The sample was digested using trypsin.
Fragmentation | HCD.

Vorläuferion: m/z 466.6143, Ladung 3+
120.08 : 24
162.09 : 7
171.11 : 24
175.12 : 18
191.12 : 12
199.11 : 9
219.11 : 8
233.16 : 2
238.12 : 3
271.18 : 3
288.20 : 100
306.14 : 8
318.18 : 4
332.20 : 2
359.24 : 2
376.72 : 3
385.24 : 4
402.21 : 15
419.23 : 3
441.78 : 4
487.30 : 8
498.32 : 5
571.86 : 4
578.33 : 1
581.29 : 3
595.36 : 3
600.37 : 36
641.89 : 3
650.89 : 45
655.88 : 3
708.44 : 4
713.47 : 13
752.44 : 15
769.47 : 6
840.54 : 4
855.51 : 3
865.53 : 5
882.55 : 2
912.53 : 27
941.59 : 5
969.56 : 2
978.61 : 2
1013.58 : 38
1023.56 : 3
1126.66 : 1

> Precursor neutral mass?
Take the m/z, subtract 1.00728, multiply what remains by 3, and you get 1396.821 Da.

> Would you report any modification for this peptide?
None.

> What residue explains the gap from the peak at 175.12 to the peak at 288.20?
Difference 113.08, in line with leucine or isoleucine (L/I) (residue mass 113.08).

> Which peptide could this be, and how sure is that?
PTGFILPIRDIR - 0.99

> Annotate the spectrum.
175.12 is y1; 288.20 is y2; 769.47 is y6; 385.24 is y6++; 882.55 is y7; 441.78 is y7++; 498.32 is y8++; 571.86 is y9++; 600.37 is y10++; 650.89 is y11++; 199.11 is b2; 271.18 is y2-NH3; 752.44 is y6-NH3; 376.72 is y6-NH3++; 865.53 is y7-NH3; 978.61 is y8-NH3; 641.89 is y11-H2O++; 238.12 is b3-H2O; 171.11 is a2; 306.14 is TGF internal; 318.18 is GFI internal; 419.23 is TGFI internal; 595.36 is PIRDI internal; 120.08 is imm. F